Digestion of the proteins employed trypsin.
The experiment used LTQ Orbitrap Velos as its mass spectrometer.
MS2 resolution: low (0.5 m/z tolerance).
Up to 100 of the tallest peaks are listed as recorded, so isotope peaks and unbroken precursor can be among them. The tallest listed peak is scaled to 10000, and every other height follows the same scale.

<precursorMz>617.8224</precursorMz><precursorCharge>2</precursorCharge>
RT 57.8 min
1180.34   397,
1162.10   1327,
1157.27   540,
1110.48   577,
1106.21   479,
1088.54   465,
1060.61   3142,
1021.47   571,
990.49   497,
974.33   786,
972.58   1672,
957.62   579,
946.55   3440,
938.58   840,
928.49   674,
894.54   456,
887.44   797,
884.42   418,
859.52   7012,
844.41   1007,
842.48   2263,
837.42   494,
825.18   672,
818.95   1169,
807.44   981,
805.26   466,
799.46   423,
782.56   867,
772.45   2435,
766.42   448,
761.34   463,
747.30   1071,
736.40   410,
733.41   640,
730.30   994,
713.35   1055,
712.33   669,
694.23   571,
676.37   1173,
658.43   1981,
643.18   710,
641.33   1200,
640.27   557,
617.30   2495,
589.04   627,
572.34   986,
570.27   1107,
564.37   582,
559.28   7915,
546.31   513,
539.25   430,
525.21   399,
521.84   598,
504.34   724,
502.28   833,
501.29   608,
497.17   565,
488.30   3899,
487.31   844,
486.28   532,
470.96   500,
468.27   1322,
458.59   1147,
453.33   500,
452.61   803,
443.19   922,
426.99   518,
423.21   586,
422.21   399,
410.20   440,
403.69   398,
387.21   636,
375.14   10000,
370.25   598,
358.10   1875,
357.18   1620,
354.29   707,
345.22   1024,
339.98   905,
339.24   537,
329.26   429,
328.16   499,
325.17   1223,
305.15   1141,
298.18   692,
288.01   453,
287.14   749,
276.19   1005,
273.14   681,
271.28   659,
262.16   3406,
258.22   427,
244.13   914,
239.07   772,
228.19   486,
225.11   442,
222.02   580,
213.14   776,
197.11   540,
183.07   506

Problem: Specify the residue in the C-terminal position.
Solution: Lysine (K).

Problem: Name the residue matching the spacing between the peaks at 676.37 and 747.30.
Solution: The gap equals 70.93 and corresponds to alanine (A), which has a residue mass of 71.04.

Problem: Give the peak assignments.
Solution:
mz,ion
262.16,y2 +DK
375.14,y3 +L
488.30,y4 +I
559.28,y5 +A
658.43,y6 +V
772.45,y7 +N
859.52,y8 +S
946.55,y9 +S
1060.61,y10 +N
676.37,b7
747.30,b8 +A
1088.54,b11 +ILD
244.13,y2-18
357.18,y3-18
641.33,y6-17
928.49,y9-18
358.10,b4-18
730.30,b8-17
842.48,y8-17 or b9-18

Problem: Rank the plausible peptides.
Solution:
1. SSNSSNVAILDK (99%)

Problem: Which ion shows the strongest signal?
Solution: The ion at m/z 375.14 is y3, corresponding to the last 3 residues (LDK), charge 1+.

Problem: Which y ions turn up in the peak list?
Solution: y2, y3, y4, y5, y6, y7, y8, y9 and y10.

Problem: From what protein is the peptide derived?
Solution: Flagellar attachment zone protein 1 conserved domain-containing protein (CGC20_5430, A0A504XWS4), residues 3066 to 3077; number of other genes with the same peptide: 3.